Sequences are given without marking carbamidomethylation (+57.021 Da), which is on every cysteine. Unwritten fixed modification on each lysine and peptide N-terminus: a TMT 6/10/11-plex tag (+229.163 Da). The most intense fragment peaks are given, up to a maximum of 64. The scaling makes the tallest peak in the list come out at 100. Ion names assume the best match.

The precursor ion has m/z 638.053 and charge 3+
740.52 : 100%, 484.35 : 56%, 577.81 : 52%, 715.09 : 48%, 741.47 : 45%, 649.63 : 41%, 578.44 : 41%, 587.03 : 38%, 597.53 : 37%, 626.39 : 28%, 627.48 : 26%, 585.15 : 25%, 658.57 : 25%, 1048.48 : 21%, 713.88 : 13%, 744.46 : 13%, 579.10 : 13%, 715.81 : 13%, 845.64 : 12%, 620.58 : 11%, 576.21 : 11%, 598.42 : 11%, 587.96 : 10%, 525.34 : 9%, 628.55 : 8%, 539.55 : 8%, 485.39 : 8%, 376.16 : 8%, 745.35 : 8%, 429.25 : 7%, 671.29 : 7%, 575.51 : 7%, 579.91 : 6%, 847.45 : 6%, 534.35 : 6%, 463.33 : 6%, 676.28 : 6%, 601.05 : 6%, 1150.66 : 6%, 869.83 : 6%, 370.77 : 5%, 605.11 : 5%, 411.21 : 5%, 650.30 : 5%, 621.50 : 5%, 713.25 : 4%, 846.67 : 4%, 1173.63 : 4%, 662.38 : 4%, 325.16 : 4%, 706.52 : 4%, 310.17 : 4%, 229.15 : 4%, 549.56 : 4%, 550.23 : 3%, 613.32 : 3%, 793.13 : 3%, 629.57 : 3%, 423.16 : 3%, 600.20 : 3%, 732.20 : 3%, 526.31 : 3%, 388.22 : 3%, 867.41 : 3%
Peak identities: 484.35: y4, 485.39: y4 13C, 525.34: b8-H2O++, 534.35: b8++, 585.15: b9++, 587.03: y10++, 597.53: y5, 598.42: y5 13C, 649.63: b10-H2O++, 658.57: b10++, 715.09: b11++, 740.52: b5, 741.47: b5 13C, 744.46: y6, 745.35: y6 13C, 845.64: y7, 846.67: y7 13C
ID: VNALLPTETFIPVIR
How sure: 90%
Matched intensity: 54%; Backbone bonds with an ion: 5 of 14; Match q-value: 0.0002; Protein match: HEAT repeat-containing protein 1 (HEATR1, Q9H583); Organism: Homo sapiens

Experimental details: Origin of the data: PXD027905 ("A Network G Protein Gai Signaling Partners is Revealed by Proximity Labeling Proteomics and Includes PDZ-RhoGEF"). Species: Homo sapiens. The protein sample was treated with trypsin for digestion. Acquisition: CID on Orbitrap Fusion. Expect fragment mass errors of up to 0.5 m/z.